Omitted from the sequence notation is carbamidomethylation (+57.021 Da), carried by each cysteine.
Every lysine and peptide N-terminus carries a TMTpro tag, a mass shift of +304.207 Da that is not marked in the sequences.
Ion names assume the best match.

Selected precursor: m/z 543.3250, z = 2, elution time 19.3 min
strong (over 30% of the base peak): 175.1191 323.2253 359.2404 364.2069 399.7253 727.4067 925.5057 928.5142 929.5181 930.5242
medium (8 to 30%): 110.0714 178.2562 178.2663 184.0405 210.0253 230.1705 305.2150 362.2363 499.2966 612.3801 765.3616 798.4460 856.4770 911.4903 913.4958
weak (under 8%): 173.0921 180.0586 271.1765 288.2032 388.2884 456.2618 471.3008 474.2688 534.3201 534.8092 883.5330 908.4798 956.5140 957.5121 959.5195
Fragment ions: 175.1191 [y1]; 288.2032 [y2]; 359.2404 [y3]; 474.2688 [y4]; 362.2363 [b1]; 499.2966 [b2]; 612.3801 [b3]; 727.4067 [b4]; 364.2069 [b4^2+]; 798.4460 [b5]; 399.7253 [b5^2+]; 271.1765 [y2-17]; 471.3008 [a2]; 534.3201 [p-18^2+]; 534.8092 [p-17^2+]; 110.0714 [immonium H]; 305.2150 [tag ion]
Interpretation: GHIDALR, 99%
Mods: only the fixed ones | Elemental formula: C41[13C]7H81N13[15N]2O13 | Explained intensity: 43% | Bond coverage: 6 of 6 | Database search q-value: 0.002 | Protein match: Large ribosomal subunit protein mL65 (Mrps30, Q9D0G0) | Organism: Mus musculus

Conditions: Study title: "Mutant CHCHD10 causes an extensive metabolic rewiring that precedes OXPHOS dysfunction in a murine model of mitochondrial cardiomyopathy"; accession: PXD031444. This one is from Mus musculus. Sample conditions: material: heart. Protein cleavage by trypsin. The measurements used Orbitrap Fusion Lumos as the mass spectrometer and HCD for fragmentation.